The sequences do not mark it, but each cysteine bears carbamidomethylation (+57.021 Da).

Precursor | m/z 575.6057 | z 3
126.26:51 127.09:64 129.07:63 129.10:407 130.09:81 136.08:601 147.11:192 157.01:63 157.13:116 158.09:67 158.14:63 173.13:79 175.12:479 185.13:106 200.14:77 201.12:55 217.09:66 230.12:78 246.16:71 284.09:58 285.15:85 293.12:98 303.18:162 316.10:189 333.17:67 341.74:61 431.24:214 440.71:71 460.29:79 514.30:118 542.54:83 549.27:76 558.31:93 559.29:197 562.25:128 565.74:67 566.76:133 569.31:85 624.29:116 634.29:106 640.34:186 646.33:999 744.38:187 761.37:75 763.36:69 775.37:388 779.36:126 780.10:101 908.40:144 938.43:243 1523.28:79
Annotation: 175.12 y1 +R; 303.18 y2 +Q; 431.24 y3 +Q; 559.29 y4 +Q; 646.33 y5 +S; 775.37 y6 +E; 938.43 y7 +Y; 185.13 b2 +LA; 569.31 b5 +QQQ; 640.34 b6 +A; 158.09 y1-NH3; 157.13 a2; 293.12 YE internal; 136.08 Y immonium
First choice: LAQQQAM[Oxidation]YESQQQR
Probability: 0.90
Close rivals: LAQQQSMYESQQQR, 0.10
Mods: oxidation on M7; Elemental formula: C70H113N23O26S; Precursor error: +0.3 ppm; Backbone bonds with an ion: 10 of 13; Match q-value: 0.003

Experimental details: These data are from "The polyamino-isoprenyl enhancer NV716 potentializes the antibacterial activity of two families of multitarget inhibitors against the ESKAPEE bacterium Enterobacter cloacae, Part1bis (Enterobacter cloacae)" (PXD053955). This one is from Enterobacter cloacae. The study tests whether the membrane-permeabilizing enhancer NV716 lets oxadiazolone (OX) and cyclipostin/cyclophostin (CyC) inhibitors act on Enterobacter cloacae. It identifies their protein targets by click-chemistry activity-based protein profiling. Cultures were treated with alkyne probes iBPyneOX or CyC32yne plus NV716, or DMSO plus NV716 as the control. Biotin-clicked proteins were enriched on streptavidin and compared by label-free quantification. The sample: strain: ATCC 23355; material: cell lysate; extract: streptavidin enrichment of click-labelled proteins. The proteins were cleaved with trypsin. Instrument for these spectra: Q Exactive Plus. Fragment peaks have been charge-reduced to 1+ wherever their charge could be determined.